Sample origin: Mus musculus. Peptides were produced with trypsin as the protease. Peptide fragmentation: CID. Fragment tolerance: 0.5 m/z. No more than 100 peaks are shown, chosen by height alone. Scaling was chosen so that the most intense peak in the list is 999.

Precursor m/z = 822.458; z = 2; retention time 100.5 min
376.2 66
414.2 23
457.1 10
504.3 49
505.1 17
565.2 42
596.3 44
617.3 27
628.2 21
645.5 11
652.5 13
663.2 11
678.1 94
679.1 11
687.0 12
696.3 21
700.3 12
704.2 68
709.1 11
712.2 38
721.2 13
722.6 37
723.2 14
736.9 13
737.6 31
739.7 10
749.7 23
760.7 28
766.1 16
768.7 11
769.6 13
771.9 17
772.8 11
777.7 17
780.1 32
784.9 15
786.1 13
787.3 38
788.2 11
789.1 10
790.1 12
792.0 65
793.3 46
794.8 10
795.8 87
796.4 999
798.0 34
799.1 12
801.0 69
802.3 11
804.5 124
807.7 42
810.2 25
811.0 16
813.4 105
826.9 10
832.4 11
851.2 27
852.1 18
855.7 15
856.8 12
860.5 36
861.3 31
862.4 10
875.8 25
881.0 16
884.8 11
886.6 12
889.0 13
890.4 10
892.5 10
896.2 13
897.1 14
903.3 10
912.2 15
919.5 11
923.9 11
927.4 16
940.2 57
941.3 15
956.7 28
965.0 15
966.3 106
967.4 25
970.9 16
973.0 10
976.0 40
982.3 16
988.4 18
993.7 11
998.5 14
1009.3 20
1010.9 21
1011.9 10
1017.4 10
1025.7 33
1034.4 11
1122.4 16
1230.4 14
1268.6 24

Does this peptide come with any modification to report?
Yes. To report: a TMT 6/10/11-plex tag on the N-terminus, trioxidation on C3 and a TMT 6/10/11-plex tag on K10.

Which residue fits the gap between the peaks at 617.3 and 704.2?
The spacing of 86.9 matches serine (S), whose residue mass is 87.0.

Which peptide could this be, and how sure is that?
- [+229.1629]-IAC[+47.9847]LDFSLQK[+229.1629]: probable, 90%

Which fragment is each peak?
y1 (376.2), b2 (414.2), y2 (504.3), y2 13C (505.1), b3 (565.2), y3 (617.3), b4 (678.1), b4 13C (679.1), y4 (704.2), p-H2O^2+ (813.4), y5 (851.2), y5 13C (852.1), b6 (940.2), b6 13C (941.3), y6 (966.3), y6 13C (967.4), b9 (1268.6)

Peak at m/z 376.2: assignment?
The peak at m/z 376.2 belongs to y1, i.e. the last residue (K), charge 1+.

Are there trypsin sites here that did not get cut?
Count: 0.

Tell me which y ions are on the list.
y1, y2, y3, y4, y5 and y6.